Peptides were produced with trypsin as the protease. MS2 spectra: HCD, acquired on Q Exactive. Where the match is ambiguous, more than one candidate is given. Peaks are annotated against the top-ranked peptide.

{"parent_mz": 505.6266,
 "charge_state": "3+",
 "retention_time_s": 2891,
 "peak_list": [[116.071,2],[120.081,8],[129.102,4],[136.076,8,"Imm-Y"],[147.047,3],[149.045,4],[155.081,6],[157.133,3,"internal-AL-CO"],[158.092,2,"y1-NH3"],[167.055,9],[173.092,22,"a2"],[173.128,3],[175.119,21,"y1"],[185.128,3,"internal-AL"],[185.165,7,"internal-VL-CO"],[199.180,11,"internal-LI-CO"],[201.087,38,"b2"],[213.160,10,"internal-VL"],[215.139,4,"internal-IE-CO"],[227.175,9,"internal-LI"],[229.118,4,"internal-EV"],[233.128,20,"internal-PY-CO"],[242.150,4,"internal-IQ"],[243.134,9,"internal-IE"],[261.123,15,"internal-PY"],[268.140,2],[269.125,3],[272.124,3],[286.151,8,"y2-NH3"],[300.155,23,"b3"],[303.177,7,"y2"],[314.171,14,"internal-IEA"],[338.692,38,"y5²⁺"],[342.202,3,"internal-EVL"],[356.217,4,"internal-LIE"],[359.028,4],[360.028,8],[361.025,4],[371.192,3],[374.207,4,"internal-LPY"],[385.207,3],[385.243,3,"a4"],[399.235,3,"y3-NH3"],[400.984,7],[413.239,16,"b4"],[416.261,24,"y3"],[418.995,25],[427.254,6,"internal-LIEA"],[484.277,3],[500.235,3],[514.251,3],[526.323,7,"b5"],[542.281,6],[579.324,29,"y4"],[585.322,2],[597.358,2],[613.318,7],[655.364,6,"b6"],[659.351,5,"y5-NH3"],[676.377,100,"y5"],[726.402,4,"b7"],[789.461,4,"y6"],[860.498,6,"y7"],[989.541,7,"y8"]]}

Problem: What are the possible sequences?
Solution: AEVLIEALPYIQR
How sure: very high, 99%

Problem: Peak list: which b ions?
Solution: b2, b3, b4, b5, b6 and b7.